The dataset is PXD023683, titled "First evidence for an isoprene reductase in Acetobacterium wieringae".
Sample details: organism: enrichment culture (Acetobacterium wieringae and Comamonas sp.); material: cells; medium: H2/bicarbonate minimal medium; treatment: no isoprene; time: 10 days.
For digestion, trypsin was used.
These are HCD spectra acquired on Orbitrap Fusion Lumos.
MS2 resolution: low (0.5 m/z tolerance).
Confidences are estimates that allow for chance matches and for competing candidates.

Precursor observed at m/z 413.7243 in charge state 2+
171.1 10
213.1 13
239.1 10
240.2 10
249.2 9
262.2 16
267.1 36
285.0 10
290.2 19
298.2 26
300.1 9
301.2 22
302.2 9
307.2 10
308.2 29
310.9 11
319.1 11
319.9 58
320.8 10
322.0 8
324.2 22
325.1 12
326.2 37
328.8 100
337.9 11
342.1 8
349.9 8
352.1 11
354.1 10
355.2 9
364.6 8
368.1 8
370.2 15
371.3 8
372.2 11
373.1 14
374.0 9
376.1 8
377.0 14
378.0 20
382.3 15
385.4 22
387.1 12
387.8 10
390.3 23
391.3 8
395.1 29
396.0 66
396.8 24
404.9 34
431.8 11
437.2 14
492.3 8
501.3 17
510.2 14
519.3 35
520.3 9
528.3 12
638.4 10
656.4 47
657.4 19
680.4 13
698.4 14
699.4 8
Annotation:
ion	m/z
y2+	262.2
y3+	390.3
y4+	519.3
y5+	656.4
y5++	328.8
b2+	171.1
b3+	308.2
b4+	437.2
b6+	680.4
y4-H2O+	501.3
y5-H2O+	638.4
b3-H2O+	290.2
precursor-H2O++	404.9
y3+ iso1	391.3
y4+ iso1	520.3
y5+ iso1	657.4
Best hit: GLHEKDK [0.99]
Mods: none | Formula: C35H59N11O12 | Monoisotopic mass: 825.4345 Da | Precursor mass error: -0.5 ppm | Explained intensity: 35% | Cleavages seen: 5 of 6